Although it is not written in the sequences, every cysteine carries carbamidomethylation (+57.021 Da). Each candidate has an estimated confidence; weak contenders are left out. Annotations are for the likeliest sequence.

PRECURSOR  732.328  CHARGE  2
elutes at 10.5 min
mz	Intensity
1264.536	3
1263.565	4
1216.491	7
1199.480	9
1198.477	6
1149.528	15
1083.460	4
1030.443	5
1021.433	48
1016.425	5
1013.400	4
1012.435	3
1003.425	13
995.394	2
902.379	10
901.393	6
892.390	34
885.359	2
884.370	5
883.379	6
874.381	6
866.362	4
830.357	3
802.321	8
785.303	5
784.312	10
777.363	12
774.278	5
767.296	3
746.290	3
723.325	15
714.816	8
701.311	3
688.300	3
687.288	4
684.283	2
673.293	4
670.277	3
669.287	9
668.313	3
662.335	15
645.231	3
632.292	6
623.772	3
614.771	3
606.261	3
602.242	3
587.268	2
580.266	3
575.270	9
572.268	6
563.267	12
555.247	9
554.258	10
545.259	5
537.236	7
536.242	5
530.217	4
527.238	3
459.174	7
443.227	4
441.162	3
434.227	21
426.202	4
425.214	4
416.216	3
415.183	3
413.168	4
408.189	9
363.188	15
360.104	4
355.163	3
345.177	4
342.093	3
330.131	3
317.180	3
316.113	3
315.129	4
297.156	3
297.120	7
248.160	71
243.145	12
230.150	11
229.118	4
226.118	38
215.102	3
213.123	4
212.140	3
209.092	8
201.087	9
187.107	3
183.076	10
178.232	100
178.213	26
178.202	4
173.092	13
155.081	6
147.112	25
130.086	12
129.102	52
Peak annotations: 147.112 (y1 +K), 248.160 (y2 +T), 363.188 (y3 +D), 434.227 (y4 +A), 563.267 (y5 +E), 662.335 (y6 +V), 777.363 (y7 +D), 892.390 (y8 +D), 1021.433 (y9 +E), 1149.528 (y10 +K), 575.270 (y10(2+)), 1263.565 (y11 +N), 632.292 (y11(2+)), 201.087 (b2 +EA), 315.129 (b3 +N), 443.227 (b4 +K), 572.268 (b5 +E), 687.288 (b6 +D), 802.321 (b7 +D), 901.393 (b8 +V), 1030.443 (b9 +E), 1216.491 (b11 +AD), 129.102 (y1-H2O), 130.086 (y1-NH3), 230.150 (y2-H2O), 345.177 (y3-H2O), 416.216 (y4-H2O), 545.259 (y5-H2O), 874.381 (y8-H2O), 1003.425 (y9-H2O), 623.772 (y11-NH3(2+)), 183.076 (b2-H2O), 297.120 (b3-H2O), 425.214 (b4-H2O), 426.202 (b4-NH3), 554.258 (b5-H2O), 555.247 (b5-NH3), 669.287 (b6-H2O), 670.277 (b6-NH3), 784.312 (b7-H2O), 785.303 (b7-NH3), 883.379 (b8-H2O), 884.370 (b8-NH3), 1012.435 (b9-H2O), 1013.400 (b9-NH3), 1083.460 (b10-H2O), 1198.477 (b11-H2O), 1199.480 (b11-NH3), 173.092 (a2), 723.325 (prec-H2O(2+)), 187.107 (int(DV-CO)), 215.102 (int(DV)), 229.118 (int(VE)), 243.145 (int(NK)), 316.113 (int(EAD)), 330.131 (int(DDV)), 342.093 (int(EDD-H2O)), 360.104 (int(EDD)), 415.183 (int(DVEA)), 459.174 (int(EDDV))
Proposed peptides:
- EANKEDDVEADTK: 99%
Modified residues: none; Formula: C58H94N16O28; Monoisotopic mass: 1462.6423 Da; Share of listed intensity explained: 67%; Neutral mass: 1462.641 Da; Residues the ladder does not order: E1-A2

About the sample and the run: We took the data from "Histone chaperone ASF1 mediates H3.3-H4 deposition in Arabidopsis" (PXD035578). The sample was taken from Arabidopsis thaliana. Co-immunoprecipitation of epitope-tagged ASF1 from young inflorescences; urea digestion with Lys-C and trypsin; C18 desalting; 140 min nano-LC gradient on an in-house ReproSil C18 column; Orbitrap Fusion/Lumos MS/MS. Recorded for this sample: strain: Col-0; method: IP-MS, 140 min gradient, Orbitrap. Protease used: trypsin. The experiment used HCD for fragmentation.